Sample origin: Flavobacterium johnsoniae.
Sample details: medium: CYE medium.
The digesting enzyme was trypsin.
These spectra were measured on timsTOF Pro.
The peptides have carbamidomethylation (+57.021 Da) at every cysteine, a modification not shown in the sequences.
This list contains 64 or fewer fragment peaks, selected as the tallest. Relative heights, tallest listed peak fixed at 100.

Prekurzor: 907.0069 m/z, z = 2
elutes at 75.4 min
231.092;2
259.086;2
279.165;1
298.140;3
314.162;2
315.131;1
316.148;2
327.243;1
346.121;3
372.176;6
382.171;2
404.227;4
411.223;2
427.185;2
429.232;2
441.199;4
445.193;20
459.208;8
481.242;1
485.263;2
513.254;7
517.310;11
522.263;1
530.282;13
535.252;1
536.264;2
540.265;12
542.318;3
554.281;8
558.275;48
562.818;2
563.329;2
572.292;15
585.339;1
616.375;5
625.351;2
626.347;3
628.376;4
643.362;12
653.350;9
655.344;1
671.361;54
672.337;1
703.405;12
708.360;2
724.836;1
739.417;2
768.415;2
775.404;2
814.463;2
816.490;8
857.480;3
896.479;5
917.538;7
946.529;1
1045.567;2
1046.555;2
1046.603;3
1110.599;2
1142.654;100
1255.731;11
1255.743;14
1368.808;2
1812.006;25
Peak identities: y3 +QTR 404.23 | y4 +L 517.31 | y5 +V 616.38 | y6 +S 703.41 | y7 +L 816.49 | y8 +T 917.54 | y10 +PQ 1142.65 | y11 +L 1255.73 | y11++ 628.38 | y12 +I 1368.81 | y15++ +SEE 857.48 | b3 +VSE 316.15 | b4 +E 445.19 | b5 +I 558.28 | b6 +L 671.36 | b7 +P 768.42 | b8 +Q 896.48 | b10 +TL 1110.60 | y10-H2O++ 562.82 | b3-H2O 298.14 | b4-H2O 427.19 | b5-H2O 540.27 | b6-H2O 653.35 | a5 530.28 | a6 643.36 | int SEE 346.12 | int EEI 372.18 | int SEEI 459.21 | int EEIL 485.26 | int PQTLSV 626.35
Candidate: VSEEILPQTLSVLQTR
Est. probability: 99%
Next best: none close
Chemical formula: C79H137N21O27
Calculated mass: 1811.9993 Da
Explained intensity: 75%
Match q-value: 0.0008
Neutral mass: 1811.999 Da
Order taken from the database: S2-E3, Q14-R16